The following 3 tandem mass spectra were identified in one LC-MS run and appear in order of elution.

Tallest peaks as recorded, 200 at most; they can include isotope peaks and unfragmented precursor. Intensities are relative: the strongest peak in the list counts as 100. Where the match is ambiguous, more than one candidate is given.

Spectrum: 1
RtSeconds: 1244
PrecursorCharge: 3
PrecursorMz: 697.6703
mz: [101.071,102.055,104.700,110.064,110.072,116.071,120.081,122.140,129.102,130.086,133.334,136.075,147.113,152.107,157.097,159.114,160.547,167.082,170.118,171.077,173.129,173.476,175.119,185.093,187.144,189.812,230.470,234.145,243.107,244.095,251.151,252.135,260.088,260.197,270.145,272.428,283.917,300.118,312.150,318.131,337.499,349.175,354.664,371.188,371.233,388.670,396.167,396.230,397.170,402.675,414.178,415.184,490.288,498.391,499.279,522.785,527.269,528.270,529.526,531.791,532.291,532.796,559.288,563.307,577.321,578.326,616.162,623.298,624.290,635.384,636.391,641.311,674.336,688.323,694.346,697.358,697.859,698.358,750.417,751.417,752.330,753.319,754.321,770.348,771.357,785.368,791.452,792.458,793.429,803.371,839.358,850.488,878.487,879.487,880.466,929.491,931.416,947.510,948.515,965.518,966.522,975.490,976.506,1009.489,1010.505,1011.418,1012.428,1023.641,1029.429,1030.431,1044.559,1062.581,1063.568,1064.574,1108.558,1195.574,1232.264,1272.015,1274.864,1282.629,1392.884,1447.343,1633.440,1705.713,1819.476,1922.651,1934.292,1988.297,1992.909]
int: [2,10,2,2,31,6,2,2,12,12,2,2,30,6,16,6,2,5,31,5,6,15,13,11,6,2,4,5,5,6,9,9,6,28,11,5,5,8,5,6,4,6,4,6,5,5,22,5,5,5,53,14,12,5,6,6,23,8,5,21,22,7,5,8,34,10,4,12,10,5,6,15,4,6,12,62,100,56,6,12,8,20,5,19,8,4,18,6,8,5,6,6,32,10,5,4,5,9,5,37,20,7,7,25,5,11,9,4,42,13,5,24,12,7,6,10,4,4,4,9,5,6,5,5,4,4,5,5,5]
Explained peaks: {"147.113": "y1 +K", "260.197": "y2 +I", "490.288": "y4 +TE", "577.321": "y5 +S", "791.452": "y6 +K[hydroxyisobutyryl]", "396.230": "y6^2", "878.487": "y7 +S", "965.518": "y8 +S", "531.791": "y9^2 +P", "414.178": "b3 +EFH", "641.311": "b5 +LN", "770.348": "b6 +E", "1029.429": "b9 +SGD", "129.102": "y1-H2O", "130.086": "y1-NH3", "371.233": "y3-H2O", "947.510": "y8-H2O", "1044.559": "y9-H2O", "522.785": "y9-H2O^2", "396.167": "b3-H2O", "623.298": "b5-H2O", "312.150": "b5-H2O^2", "752.330": "b6-H2O", "753.319": "b6-NH3", "1011.418": "b9-H2O", "102.055": "a1", "157.097": "internal PS-CO", "167.082": "internal PS-H2O", "185.093": "internal PS", "244.095": "internal NE", "251.151": "internal HL", "260.088": "internal SGD", "300.118": "internal DPS", "318.131": "internal STE", "674.336": "internal PSSK[hydroxyisobutyryl]ST", "110.072": "imm. H", "120.081": "imm. F", "397.170": "b3-H2O+i", "415.184": "b3+i", "532.291": "y9^2+i", "532.796": "y9^2+2i", "578.326": "y5+i", "754.321": "b6-NH3+i", "771.357": "b6+i", "792.458": "y6+i", "879.487": "y7+i", "948.515": "y8-H2O+i", "966.522": "y8+i", "1012.428": "b9-H2O+i", "1030.431": "b9+i"}
Best candidate: EFHLNESGDPSSK[hydroxyisobutyryl]STEIK
ID confidence: 0.90
Mass error: +4.1 ppm; Cleavages seen: 11 of 17; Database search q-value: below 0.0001

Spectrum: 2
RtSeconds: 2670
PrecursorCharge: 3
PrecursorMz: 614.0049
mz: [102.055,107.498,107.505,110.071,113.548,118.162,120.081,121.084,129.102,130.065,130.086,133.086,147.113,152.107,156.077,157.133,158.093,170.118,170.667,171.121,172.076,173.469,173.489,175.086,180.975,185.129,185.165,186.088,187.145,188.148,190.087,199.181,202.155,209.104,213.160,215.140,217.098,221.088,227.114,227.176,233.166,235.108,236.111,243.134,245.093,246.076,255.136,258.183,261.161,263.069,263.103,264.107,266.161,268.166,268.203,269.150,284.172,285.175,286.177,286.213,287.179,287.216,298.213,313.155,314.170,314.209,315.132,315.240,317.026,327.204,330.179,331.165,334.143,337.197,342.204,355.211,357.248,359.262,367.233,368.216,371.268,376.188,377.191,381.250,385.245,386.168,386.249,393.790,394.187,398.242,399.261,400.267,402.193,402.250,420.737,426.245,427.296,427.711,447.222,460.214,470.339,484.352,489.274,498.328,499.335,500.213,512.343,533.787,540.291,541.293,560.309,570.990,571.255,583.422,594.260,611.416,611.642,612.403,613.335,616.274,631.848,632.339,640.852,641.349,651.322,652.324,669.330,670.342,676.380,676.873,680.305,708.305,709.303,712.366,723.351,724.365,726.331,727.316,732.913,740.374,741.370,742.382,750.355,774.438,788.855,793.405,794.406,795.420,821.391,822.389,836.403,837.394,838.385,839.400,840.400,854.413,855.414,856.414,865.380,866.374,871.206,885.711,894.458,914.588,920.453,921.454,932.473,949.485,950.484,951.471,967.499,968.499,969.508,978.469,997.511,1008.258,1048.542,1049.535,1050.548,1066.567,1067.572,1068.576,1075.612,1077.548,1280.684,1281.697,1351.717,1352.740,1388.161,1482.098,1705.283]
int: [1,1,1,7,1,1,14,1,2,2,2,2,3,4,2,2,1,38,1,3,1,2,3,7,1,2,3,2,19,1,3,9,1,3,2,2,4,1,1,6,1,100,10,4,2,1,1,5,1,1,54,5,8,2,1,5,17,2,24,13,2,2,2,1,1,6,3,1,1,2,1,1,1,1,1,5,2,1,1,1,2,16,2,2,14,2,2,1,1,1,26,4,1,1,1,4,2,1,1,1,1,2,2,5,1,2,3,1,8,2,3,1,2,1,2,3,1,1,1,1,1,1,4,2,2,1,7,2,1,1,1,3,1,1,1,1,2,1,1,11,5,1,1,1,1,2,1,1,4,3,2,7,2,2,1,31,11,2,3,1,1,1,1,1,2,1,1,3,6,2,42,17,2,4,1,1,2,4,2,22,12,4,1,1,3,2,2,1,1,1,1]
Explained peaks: {"147.113": "y1 +K", "284.172": "y2 +H", "355.211": "y3 +A", "426.245": "y4 +A", "540.291": "y5 +N", "669.330": "y6 +E", "740.374": "y7 +A", "854.413": "y8 +N", "427.711": "y8^2", "967.499": "y9 +I", "1066.567": "y10 +V", "533.787": "y10^2", "640.852": "y11^2 +K[hydroxyisobutyryl]", "732.913": "y13^2 +LA", "263.103": "b2 +DF", "376.188": "b3 +L", "489.274": "b4 +L", "560.309": "b5 +A", "774.438": "b6 +K[hydroxyisobutyryl]", "129.102": "y1-H2O", "130.086": "y1-NH3", "266.161": "y2-H2O", "337.197": "y3-H2O", "651.322": "y6-H2O", "836.403": "y8-H2O", "837.394": "y8-NH3", "949.485": "y9-H2O", "1049.535": "y10-NH3", "631.848": "y11-H2O^2", "632.339": "y11-NH3^2", "245.093": "b2-H2O", "235.108": "a2", "157.133": "internal LA-CO", "158.093": "internal NA-CO", "185.129": "internal LA", "185.165": "internal VI-CO", "186.088": "internal NA", "199.181": "internal LL-CO", "209.104": "internal AH", "213.160": "internal VI", "227.176": "internal LL", "233.166": "internal FL-CO", "258.183": "internal AK[hydroxyisobutyryl]-CO", "261.161": "internal FL", "286.177": "internal AK[hydroxyisobutyryl]", "286.213": "internal K[hydroxyisobutyryl]V-CO", "298.213": "internal LLA", "314.209": "internal K[hydroxyisobutyryl]V", "315.132": "internal NAE", "327.204": "internal VIN", "385.245": "internal AK[hydroxyisobutyryl]V", "386.168": "internal AENA", "394.187": "internal NAAH", "398.242": "internal VINA", "399.261": "internal LAK[hydroxyisobutyryl]", "498.328": "internal LAK[hydroxyisobutyryl]V", "512.343": "internal LLAK[hydroxyisobutyryl]", "102.055": "imm. E", "110.071": "imm. H", "120.081": "imm. F", "121.084": "imm. F+i", "236.111": "a2+i", "264.107": "b2+i", "285.175": "y2+i", "287.179": "internal AK[hydroxyisobutyryl]+i", "287.216": "internal K[hydroxyisobutyryl]V-CO+i", "377.191": "b3+i", "386.249": "internal AK[hydroxyisobutyryl]V+i", "400.267": "internal LAK[hydroxyisobutyryl]+i", "499.335": "internal LAK[hydroxyisobutyryl]V+i", "541.293": "y5+i", "641.349": "y11^2+i", "652.324": "y6-H2O+i", "855.414": "y8+i", "856.414": "y8+2i", "968.499": "y9+i", "969.508": "y9+2i", "1067.572": "y10+i", "1068.576": "y10+2i"}
Best candidate: DFLLAK[hydroxyisobutyryl]VINAENAAHK
ID confidence: 0.90
Mass error: +2.1 ppm; Cleavages seen: 14 of 15; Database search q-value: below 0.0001

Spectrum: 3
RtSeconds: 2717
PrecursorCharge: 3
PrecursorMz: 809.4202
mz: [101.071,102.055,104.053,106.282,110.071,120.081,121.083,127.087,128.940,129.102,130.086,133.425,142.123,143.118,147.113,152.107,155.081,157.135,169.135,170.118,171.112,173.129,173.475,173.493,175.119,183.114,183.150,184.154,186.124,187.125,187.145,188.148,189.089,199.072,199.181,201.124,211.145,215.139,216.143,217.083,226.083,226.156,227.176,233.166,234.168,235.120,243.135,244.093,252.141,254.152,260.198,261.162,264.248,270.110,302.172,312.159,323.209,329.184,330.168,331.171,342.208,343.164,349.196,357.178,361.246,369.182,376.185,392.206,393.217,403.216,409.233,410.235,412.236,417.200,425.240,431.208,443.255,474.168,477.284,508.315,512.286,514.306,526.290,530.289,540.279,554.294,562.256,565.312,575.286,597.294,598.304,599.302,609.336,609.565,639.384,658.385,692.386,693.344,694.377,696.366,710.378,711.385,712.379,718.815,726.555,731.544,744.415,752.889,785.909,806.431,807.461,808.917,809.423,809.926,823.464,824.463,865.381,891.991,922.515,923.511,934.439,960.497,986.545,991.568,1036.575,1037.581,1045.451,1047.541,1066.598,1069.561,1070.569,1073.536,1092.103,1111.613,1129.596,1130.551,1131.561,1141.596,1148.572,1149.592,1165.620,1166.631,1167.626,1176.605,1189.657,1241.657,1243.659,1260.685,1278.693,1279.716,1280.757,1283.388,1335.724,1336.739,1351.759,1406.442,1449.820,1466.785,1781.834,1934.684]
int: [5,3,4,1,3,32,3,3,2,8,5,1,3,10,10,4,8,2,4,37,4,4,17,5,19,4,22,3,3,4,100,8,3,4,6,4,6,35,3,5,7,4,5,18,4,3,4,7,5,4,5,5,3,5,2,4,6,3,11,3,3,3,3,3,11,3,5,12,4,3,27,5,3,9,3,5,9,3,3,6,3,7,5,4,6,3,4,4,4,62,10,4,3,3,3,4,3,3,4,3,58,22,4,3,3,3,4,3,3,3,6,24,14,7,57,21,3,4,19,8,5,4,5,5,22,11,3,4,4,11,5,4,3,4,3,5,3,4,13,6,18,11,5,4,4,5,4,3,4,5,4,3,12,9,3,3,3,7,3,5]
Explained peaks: {"175.119": "y1 +R", "409.233": "y3 +PH", "540.279": "y4 +M", "597.294": "y5 +G", "710.378": "y6 +L", "823.464": "y7 +I", "412.236": "y7^2", "1036.575": "y9 +NV", "1165.620": "y10 +E", "1278.693": "y11 +I", "1335.724": "y12 +G", "1466.785": "y13 +M", "215.139": "b2 +TI", "443.255": "b4 +ID", "744.415": "b6 +K[hydroxyisobutyryl]S", "960.497": "b8 +SE", "1148.572": "b10 +MG", "392.206": "y3-NH3", "693.344": "y6-NH3", "806.431": "y7-NH3", "1260.685": "y11-H2O", "425.240": "b4-H2O", "639.384": "b5-H2O", "1073.536": "b9-H2O", "1130.551": "b10-H2O", "187.145": "a2", "809.423": "prec^3", "143.118": "internal GI-CO", "171.112": "internal GI", "189.089": "internal SE-CO", "199.072": "internal SE-H2O", "199.181": "internal II-CO", "217.083": "internal SE", "226.083": "internal EN-H2O", "227.176": "internal II", "235.120": "internal PH", "243.135": "internal IE", "244.093": "internal EN", "302.172": "internal K[hydroxyisobutyryl]S", "330.168": "internal DK[hydroxyisobutyryl]", "343.164": "internal ENV", "357.178": "internal IEN", "417.200": "internal DK[hydroxyisobutyryl]S", "102.055": "imm. E", "104.053": "imm. M", "110.071": "imm. H", "188.148": "a2+i", "216.143": "b2+i", "331.171": "internal DK[hydroxyisobutyryl]+i", "410.235": "y3+i", "711.385": "y6+i", "824.463": "y7+i", "1037.581": "y9+i", "1131.561": "b10-H2O+i", "1166.631": "y10+i", "1167.626": "y10+2i", "1336.739": "y12+i"}
Best candidate: TIIDK[hydroxyisobutyryl]SSEMGIENVILGMPHR
ID confidence: 0.85
Mass error: +1.8 ppm; Cleavages seen: 14 of 20; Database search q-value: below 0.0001; Taxon: Mus musculus

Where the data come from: Organism of origin: Mus musculus. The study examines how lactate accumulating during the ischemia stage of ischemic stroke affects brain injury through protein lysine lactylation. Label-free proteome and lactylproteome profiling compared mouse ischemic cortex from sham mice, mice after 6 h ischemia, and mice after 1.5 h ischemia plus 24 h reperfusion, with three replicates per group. enzyme=trypsin. Fragmentation by HCD; spectra measured on Q Exactive Plus.